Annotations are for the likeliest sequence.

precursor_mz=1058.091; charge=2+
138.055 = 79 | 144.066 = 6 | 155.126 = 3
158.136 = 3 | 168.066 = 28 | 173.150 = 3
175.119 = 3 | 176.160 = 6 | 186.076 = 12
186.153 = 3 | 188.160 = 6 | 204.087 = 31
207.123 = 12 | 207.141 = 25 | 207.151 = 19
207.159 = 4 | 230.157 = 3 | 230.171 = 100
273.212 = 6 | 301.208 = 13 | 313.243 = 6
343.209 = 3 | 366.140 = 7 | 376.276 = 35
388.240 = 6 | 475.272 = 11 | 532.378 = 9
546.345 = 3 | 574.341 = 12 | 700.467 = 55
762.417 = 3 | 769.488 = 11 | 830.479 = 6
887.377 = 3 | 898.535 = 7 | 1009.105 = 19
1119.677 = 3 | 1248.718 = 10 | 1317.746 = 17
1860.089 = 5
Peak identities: 230.171: tag ion, 273.212: a1, 301.208: b1, 376.276: y1, 388.240: b2, 475.272: b3, 532.378: y2, 546.345: a4, 574.341: b4, 700.467: y4, 762.417: b6, 769.488: y5-98, 898.535: y6-98, 1009.105: precursor-98^2, 1119.677: b7, 1248.718: b8, 1317.746: b9-98
Call: [TMT6plex]-ASSVSTK[TMT6plex]ES[Phospho]PARK[TMT6plex]
Confidence: very high, 99%
Modified residues: a TMT 6/10/11-plex tag on the N-terminus, a TMT 6/10/11-plex tag on K7, phosphorylation on S9 and a TMT 6/10/11-plex tag on K13 | Theoretical neutral mass: 2114.1705 Da | Bond coverage: 10 of 12 | Taxon: Homo sapiens | Measured neutral mass: 2114.167 Da

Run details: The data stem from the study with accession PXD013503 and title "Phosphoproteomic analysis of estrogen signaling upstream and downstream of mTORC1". The sample under study is from Homo sapiens. Recorded for this sample: strain: MCF-7; material: cells; mixed conditions: estrogen; estrogen plus rapamycin. Mass spectrometer: Q Exactive.